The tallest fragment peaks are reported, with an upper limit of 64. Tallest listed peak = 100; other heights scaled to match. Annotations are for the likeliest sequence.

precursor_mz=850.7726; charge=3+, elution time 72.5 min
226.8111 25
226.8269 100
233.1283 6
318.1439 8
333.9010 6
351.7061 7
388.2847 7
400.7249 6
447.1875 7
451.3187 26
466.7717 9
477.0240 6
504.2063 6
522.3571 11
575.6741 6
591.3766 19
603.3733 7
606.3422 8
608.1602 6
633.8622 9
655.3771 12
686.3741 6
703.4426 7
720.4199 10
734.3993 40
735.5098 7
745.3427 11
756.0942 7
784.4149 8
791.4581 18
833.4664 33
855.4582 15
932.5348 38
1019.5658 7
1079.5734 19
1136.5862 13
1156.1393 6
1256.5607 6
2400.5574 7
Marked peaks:
451.3187,y1
655.3771,y3
784.4149,y4
855.4582,y5
606.3422,b3
734.3993,b5
833.4664,b6
932.5348,b7
1079.5734,b8
1136.5862,b9
591.3766,y3-64
720.4199,y4-64
791.4581,y5-64
1019.5658,y7-64
318.1439,internal GPY
447.1875,internal PYAD
Suggested sequence: (tmtpro)-DSVGAVVM(ox)GPYADLAEGM(ox)K(tmtpro)
P(correct): 99%
Competing matches: n/a
Share of listed intensity explained: 51% | Bond coverage: 10 of 18 | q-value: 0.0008 | Measured neutral mass: 2549.296 Da | Residues whose order the peaks leave open: D1-V3, G4-A5, P10-L14, G17-M18

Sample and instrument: Proteins were digested with trypsin. The instrument was Orbitrap Fusion Lumos.